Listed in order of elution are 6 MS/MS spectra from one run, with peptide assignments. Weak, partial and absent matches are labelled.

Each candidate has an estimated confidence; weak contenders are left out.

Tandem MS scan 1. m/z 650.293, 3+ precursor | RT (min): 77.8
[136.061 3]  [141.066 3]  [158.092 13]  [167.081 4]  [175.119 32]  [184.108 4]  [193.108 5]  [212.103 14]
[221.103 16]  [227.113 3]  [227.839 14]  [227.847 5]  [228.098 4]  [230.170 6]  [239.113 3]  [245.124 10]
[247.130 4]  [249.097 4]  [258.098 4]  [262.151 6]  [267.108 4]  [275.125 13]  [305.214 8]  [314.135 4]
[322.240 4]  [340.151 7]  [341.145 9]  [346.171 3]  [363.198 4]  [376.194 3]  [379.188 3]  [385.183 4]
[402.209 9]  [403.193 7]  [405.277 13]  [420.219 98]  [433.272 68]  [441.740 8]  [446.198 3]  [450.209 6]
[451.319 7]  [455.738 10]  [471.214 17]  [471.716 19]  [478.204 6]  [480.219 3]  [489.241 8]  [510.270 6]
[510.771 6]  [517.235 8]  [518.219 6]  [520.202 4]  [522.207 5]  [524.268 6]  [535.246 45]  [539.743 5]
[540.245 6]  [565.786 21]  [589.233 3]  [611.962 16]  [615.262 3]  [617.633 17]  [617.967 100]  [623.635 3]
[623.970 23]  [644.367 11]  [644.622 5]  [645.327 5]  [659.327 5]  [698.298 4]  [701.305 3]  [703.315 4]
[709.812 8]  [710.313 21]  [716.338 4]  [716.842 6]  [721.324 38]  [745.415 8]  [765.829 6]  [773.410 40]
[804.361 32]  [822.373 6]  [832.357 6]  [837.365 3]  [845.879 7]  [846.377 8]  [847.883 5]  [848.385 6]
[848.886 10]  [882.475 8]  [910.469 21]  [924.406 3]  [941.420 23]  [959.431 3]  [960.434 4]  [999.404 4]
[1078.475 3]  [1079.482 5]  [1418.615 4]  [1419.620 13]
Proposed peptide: [+304.2071]-QPNEHHT[+79.9663]WN[+0.9840]GTSR
ID confidence: good
Interpreted peaks:
mz,ion
420.219,y4
433.272,b1
535.246,y5
773.410,b4
721.324,y6
175.119,y1
804.361,y7-H3PO4
941.420,y8-H3PO4
565.786,b7-H3PO4^2
910.469,b5
471.716,y8-H3PO4^2 M+1
471.214,y8-H3PO4^2
617.633,prec-H3PO4^3
212.103,int. PN
275.125,int. HH
158.092,y1-NH3
405.277,a1
644.367,b3
245.124,y2-NH3
455.738,b5^2
402.209,y4-H2O
341.145,int. PNE
745.415,a4
882.475,a5
517.235,y5-H2O
305.214,cleaved tag
709.812,y12-H3PO4^2
403.193,y4-NH3
518.219,y5-NH3
716.842,b9-H3PO4^2 M+1
262.151,y2
524.268,b6^2
478.204,int. PNEH
644.622,prec-NH3^3
539.743,y9-H3PO4^2
1418.615,y12-H3PO4
184.108,int. PN-CO
249.097,int. EH-H2O
247.130,int. HH-CO
703.315,y6-H2O
716.338,b9-H3PO4^2
267.108,int. EH
520.202,y8^2
363.198,y3
239.113,int. EH-CO
1078.475,y9-H3PO4
346.171,y3-NH3
615.262,int. PNEHH

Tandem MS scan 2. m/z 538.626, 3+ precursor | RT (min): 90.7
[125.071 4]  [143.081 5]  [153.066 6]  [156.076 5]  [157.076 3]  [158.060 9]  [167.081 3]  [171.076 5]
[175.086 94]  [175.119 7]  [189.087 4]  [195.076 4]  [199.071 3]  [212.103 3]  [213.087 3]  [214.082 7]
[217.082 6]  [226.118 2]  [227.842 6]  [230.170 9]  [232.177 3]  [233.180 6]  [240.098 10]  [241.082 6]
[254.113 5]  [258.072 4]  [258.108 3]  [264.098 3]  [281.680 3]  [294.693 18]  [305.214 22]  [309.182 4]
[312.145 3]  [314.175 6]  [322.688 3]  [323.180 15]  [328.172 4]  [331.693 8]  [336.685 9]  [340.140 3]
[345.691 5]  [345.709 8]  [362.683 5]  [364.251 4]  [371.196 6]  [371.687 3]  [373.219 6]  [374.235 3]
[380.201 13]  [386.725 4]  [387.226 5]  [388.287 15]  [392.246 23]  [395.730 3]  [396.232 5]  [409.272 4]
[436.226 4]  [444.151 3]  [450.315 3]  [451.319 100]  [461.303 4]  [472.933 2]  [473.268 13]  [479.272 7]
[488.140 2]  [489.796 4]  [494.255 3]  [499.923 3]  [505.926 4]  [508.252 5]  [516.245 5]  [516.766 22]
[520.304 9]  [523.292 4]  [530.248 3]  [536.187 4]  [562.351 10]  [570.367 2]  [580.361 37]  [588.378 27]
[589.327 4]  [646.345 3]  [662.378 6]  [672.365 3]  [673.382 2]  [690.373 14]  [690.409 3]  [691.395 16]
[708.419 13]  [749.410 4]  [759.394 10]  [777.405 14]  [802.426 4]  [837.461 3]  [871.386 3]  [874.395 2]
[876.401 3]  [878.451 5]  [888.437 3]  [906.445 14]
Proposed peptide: [+304.2071]-SQS[-18.0106]TSEQEK[+304.2071]
ID confidence: fair
Competing matches: [+304.2071]-SQST[-18.0106]SEQEK[+304.2071], speculative
Positional isomers that this scan does not fully resolve.
Interpreted peaks, taking the likeliest candidate:
mz,ion
451.319,y1
580.361,y2
392.246,b1
305.214,cleaved tag
691.395,y3-NH3
777.405,b5
690.373,b4
906.445,b6
708.419,y3
759.394,b5-H2O
240.098,int. S[-18.0106]TS-H2O
562.351,y2-H2O
520.304,b2
345.709,y3-H2O^2
662.378,a4
878.451,a6
364.251,a1
749.410,a5
589.327,b3
258.108,int. S[-18.0106]TS
837.461,y4
690.409,y3-H2O
281.680,y2-H2O^2
888.437,b6-H2O
672.365,b4-H2O

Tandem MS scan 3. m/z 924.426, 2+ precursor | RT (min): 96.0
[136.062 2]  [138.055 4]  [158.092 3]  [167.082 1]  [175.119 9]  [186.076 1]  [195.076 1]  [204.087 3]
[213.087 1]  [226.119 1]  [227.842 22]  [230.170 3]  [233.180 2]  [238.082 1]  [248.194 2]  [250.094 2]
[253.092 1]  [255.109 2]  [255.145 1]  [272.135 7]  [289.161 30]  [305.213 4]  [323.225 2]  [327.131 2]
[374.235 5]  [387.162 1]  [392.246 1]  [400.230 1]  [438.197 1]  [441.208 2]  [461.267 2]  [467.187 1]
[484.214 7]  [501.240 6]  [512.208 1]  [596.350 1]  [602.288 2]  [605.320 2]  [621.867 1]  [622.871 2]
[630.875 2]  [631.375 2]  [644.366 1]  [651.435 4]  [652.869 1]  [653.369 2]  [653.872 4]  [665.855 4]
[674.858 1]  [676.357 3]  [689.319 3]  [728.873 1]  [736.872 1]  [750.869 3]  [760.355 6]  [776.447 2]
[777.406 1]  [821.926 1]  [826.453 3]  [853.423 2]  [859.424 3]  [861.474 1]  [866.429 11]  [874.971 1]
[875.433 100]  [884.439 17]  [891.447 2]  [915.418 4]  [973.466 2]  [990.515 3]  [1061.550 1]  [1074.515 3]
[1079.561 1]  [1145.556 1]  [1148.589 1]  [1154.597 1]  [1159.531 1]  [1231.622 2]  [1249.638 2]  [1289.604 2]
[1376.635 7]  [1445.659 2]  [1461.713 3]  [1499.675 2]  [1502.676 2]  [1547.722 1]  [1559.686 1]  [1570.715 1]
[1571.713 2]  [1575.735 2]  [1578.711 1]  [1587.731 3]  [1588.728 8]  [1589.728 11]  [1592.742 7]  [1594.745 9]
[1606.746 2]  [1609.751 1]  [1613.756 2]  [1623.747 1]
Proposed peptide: [+304.2071]-S[+79.9663]SGSATNVASTPDNR
ID confidence: good
Competing matches: [+304.2071]-SS[+79.9663]GSATNVASTPDNR, speculative
Positional isomers that this scan does not fully resolve.
Interpreted peaks, taking the likeliest candidate:
mz,ion
875.433,prec-H3PO4^2
289.161,y2
175.119,y1
272.135,y2-NH3
1376.635,y14
484.214,y4-NH3
501.240,y4
760.355,y7
305.213,cleaved tag
915.418,prec-H2O^2
1461.713,b13-H3PO4
689.319,y6
990.515,b8-H3PO4
158.092,y1-NH3
1074.515,y10
676.357,b5-H3PO4
859.424,y8
891.447,b7-H3PO4
1289.604,y13
973.466,y9
602.288,y5
1249.638,b11-H3PO4
605.320,b4-H3PO4
461.267,b2-H3PO4
327.131,int. PDN
1145.556,y11
1061.550,b9-H3PO4
1559.686,b13
1159.531,b9
1148.589,b10-H3PO4
213.087,int. PD
777.406,b6-H3PO4
387.162,y3-NH3

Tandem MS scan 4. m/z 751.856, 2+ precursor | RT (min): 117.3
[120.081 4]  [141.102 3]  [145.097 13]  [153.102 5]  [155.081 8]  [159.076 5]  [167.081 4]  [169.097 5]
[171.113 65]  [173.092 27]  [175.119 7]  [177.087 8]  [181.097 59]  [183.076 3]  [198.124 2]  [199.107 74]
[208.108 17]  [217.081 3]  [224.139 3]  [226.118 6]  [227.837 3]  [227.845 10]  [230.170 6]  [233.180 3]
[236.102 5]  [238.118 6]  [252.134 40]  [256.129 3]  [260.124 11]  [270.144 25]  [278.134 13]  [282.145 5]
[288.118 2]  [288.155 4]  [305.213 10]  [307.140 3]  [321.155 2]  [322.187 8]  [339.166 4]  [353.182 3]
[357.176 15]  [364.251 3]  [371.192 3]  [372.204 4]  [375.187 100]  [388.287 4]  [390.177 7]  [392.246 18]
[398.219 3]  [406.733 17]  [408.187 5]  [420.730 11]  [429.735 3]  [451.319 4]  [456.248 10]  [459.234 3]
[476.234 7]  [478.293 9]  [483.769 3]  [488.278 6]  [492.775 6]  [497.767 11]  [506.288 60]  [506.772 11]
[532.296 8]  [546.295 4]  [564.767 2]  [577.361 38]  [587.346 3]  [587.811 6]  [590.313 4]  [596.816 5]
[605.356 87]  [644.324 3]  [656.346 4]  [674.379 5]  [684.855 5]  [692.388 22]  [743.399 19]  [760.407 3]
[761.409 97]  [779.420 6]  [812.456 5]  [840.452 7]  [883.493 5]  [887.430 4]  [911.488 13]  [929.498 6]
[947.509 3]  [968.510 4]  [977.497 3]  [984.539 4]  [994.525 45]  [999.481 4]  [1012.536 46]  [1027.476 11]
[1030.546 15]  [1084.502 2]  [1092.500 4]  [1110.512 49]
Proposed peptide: [+304.2071]-SNVSS[+79.9663]PATPTAS
ID confidence: good
Interpreted peaks:
mz,ion
375.187,y4
761.409,b5-H3PO4
605.356,b3
199.107,int. TP
171.113,int. TP-CO
506.288,b2
181.097,int. TP-H2O
1110.512,b8-H2O
252.134,int. PAT-H2O
577.361,a3
173.092,int. AT
270.144,int. PAT
692.388,b4
392.246,b1
357.176,y4-H2O
1030.546,b8-H3PO4
145.097,int. AT-CO
278.134,y3
260.124,y3-H2O
1027.476,b7
305.213,cleaved tag
478.293,a2
155.081,int. AT-H2O
177.087,y2
476.234,y5
488.278,b2-H2O
929.498,b7-H3PO4
159.076,y2-H2O
169.097,int. PA
674.379,b4-H2O
999.481,a7
141.102,int. PA-CO
364.251,a1
644.324,y7
371.192,int. ATPT
587.346,b3-H2O

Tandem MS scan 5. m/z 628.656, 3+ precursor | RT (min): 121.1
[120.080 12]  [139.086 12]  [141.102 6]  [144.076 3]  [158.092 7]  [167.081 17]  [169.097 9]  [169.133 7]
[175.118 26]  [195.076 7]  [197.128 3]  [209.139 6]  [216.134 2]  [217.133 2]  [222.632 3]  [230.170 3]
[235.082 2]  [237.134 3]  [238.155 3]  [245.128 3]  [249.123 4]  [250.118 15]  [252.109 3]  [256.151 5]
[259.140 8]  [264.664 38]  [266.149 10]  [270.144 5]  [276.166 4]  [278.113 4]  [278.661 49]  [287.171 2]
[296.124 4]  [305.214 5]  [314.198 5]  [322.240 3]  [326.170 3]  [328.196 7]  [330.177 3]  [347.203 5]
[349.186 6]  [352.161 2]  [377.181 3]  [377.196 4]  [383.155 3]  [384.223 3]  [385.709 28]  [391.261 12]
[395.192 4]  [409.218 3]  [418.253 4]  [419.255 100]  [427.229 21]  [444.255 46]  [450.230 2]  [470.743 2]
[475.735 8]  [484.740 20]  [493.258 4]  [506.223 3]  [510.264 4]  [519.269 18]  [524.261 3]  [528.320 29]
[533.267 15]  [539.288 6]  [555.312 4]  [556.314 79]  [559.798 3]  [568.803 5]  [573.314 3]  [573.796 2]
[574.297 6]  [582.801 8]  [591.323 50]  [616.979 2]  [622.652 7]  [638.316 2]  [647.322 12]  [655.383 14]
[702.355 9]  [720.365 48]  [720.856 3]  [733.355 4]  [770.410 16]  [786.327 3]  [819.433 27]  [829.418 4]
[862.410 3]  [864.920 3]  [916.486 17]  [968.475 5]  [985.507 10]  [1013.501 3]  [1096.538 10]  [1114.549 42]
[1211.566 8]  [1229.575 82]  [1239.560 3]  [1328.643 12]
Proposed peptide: [+304.2071]-NHVDES[-18.0106]PVEFPATR
ID confidence: good
Interpreted peaks:
mz,ion
419.255,b1
1229.575,y11
556.314,b2
591.323,y5
278.661,b2^2
720.365,y6
444.255,y4
1114.549,y10
528.320,a2
385.709,b4^2
819.433,y7
175.118,y1
427.229,y4-NH3
484.740,b6^2
916.486,y8
167.081,int. S[-18.0106]P
770.410,b4
533.267,b7^2
655.383,b3
120.080,imm(F)
139.086,int. S[-18.0106]P-CO
1328.643,y12
391.261,a1
647.322,b9^2
1096.538,y10-H2O
266.149,int. S[-18.0106]PV
985.507,y9
169.097,int. PA
702.355,y6-H2O
259.140,y2-NH3
582.801,b8^2
475.735,b6-H2O^2
1211.566,y11-H2O
158.092,y1-NH3
622.652,prec-H2O^3
328.196,b3^2
169.133,int. PV-CO
574.297,y5-NH3
539.288,b2-NH3
141.102,int. PA-CO
209.139,int. HV-CO
968.475,b6
270.144,int. PAT
347.203,y3
305.214,cleaved tag
493.258,y9^2
395.192,int. ES[-18.0106]PV
377.196,b4-NH3^2
276.166,y2
278.113,int. ES[-18.0106]P-H2O
296.124,int. ES[-18.0106]P
733.355,y13^2
720.856,b10^2
330.177,y3-NH3
222.632,y4^2
197.128,int. PV
237.134,int. HV
326.170,int. PVE
524.261,b7-H2O^2
245.128,int. FP
573.314,y5-H2O
450.230,b5^2
573.796,b8-H2O^2
638.316,b9-H2O^2
352.161,int. HVD
217.133,int. FP-CO

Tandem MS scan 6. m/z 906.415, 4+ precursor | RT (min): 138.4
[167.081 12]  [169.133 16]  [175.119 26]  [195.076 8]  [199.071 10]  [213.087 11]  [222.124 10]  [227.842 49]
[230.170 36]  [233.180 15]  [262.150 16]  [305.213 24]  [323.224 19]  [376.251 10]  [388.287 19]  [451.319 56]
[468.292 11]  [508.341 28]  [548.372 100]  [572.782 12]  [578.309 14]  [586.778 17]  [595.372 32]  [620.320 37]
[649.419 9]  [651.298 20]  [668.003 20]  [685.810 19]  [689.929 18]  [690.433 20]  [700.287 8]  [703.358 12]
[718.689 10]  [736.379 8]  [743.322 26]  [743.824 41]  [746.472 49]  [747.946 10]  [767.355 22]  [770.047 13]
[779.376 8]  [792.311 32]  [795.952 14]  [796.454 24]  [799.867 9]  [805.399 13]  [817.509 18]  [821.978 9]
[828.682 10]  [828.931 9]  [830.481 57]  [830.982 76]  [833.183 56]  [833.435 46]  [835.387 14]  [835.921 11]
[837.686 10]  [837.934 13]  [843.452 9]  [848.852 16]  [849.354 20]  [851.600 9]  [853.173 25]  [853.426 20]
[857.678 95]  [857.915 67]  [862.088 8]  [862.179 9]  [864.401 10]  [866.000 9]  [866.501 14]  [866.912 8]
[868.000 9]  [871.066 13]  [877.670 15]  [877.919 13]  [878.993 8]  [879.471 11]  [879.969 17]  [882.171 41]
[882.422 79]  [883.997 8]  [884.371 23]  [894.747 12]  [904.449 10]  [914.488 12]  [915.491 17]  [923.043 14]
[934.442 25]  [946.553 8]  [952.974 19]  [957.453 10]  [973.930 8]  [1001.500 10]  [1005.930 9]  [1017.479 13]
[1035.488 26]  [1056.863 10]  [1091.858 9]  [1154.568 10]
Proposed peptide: [+304.2071]-GSETGS[+79.9663]ETHES[+79.9663]DLAPS[+79.9663]DK[+304.2071]EAPTPK[+304.2071]
ID confidence: fair
Competing matches: [+304.2071]-GSET[+79.9663]GSETHES[+79.9663]DLAPS[+79.9663]DK[+304.2071]EAPTPK[+304.2071], speculative; [+304.2071]-GSETGSET[+79.9663]HES[+79.9663]DLAPS[+79.9663]DK[+304.2071]EAPTPK[+304.2071], speculative
Positional isomers that this scan does not fully resolve.
Interpreted peaks, taking the likeliest candidate:
mz,ion
548.372,y2
830.982,y10-H3PO4^2 M+1
830.481,y10-H3PO4^2
451.319,y1
746.472,y4
792.311,b12-H3PO4^2
1035.488,b8-H3PO4
934.442,b7-H3PO4
305.213,cleaved tag
884.371,b14-H3PO4^2
690.433,y7^2 M+1
849.354,b13-H3PO4^2 M+1
651.298,b10-H3PO4^2
817.509,y5
689.929,y7^2
586.778,b9-H3PO4^2
879.969,y10^2 M+1
848.852,b13-H3PO4^2
866.501,y11-H3PO4^2 M+1
578.309,b3
805.399,b6-H3PO4
879.471,y10^2
649.419,y3
866.000,y11-H3PO4^2
700.287,b10^2
946.553,y6
736.379,b5

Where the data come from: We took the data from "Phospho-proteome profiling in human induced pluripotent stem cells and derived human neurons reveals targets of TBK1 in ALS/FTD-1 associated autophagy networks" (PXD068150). This one is from Homo sapiens. Conditions of this sample: method: TMTpro 18-plex, Orbitrap HCD MS2. Protease: trypsin. The spectra were recorded with HCD fragmentation.